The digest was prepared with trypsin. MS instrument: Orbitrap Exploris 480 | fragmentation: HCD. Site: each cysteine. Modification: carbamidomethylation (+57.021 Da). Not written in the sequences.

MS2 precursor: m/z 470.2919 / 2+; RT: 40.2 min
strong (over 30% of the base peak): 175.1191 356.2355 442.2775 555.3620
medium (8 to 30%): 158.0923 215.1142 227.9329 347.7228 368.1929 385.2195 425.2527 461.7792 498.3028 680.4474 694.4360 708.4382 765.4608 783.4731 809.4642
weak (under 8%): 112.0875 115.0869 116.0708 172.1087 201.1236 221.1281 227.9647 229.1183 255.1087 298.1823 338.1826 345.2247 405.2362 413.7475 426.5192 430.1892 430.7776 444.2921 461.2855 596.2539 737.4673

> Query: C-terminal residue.
Arginine, symbol R.

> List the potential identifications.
{"LDRIPLGR": "near certain"}

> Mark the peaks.
* 175.1191 = y1
* 345.2247 = y3
* 442.2775 = y4
* 555.3620 = y5
* 356.2355 = y6^2
* 413.7475 = y7^2
* 229.1183 = b2
* 385.2195 = b3
* 498.3028 = b4
* 298.1823 = b5^2
* 708.4382 = b6
* 765.4608 = b7
* 158.0923 = y1-NH3
* 215.1142 = y2-NH3
* 425.2527 = y4-NH3
* 694.4360 = y6-NH3
* 347.7228 = y6-NH3^2
* 809.4642 = y7-NH3
* 405.2362 = y7-NH3^2
* 368.1929 = b3-NH3
* 201.1236 = a2
* 680.4474 = a6
* 737.4673 = a7
* 461.2855 = p-H2O^2
* 461.7792 = p-NH3^2
* 112.0875 = immonium R-NH3

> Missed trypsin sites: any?
It contains 1, located after R3.

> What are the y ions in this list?
y1, y3, y4, y5, y6 and y7.